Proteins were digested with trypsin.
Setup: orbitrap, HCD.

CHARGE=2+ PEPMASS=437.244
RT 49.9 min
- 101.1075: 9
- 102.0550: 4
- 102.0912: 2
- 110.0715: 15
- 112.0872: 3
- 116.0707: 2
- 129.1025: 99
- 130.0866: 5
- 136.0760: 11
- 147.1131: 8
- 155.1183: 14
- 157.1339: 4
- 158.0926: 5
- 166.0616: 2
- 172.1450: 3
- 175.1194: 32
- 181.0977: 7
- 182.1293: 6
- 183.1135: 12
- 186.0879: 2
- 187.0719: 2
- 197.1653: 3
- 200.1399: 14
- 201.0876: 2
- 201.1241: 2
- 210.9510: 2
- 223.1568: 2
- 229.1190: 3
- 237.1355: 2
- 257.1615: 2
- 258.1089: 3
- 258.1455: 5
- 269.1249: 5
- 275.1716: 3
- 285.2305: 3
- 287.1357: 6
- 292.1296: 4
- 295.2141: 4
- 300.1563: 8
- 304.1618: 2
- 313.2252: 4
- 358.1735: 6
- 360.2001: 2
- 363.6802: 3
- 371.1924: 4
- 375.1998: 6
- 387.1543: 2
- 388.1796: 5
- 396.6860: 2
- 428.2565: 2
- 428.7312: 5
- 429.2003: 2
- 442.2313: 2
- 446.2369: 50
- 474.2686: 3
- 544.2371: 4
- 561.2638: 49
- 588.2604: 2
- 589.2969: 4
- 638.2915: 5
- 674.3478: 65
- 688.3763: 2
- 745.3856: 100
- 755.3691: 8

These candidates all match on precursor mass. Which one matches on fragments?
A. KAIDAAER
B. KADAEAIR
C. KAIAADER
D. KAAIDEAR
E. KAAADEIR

Pick A, KAIDAAER.

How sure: confident
Marked peaks:
- 101.1075: a1
- 102.0550: imm E
- 112.0872: imm R-NH3
- 158.0926: y1-NH3
- 172.1450: a2
- 175.1194: y1
- 182.1293: b2-H2O
- 183.1135: b2-NH3
- 187.0719: internal DA
- 200.1399: b2
- 201.0876: internal AE
- 201.1241: internal ID-CO
- 229.1190: internal ID
- 258.1089: internal DAA
- 285.2305: a3
- 287.1357: y2-NH3
- 295.2141: b3-H2O
- 300.1563: internal AID
- 304.1618: y2
- 313.2252: b3
- 358.1735: y3-NH3
- 371.1924: internal AIDA
- 375.1998: y3
- 387.1543: internal DAAE
- 428.7312: precursor-NH3 2+
- 446.2369: y4
- 544.2371: y5-NH3
- 561.2638: y5
- 674.3478: y6
- 745.3856: y7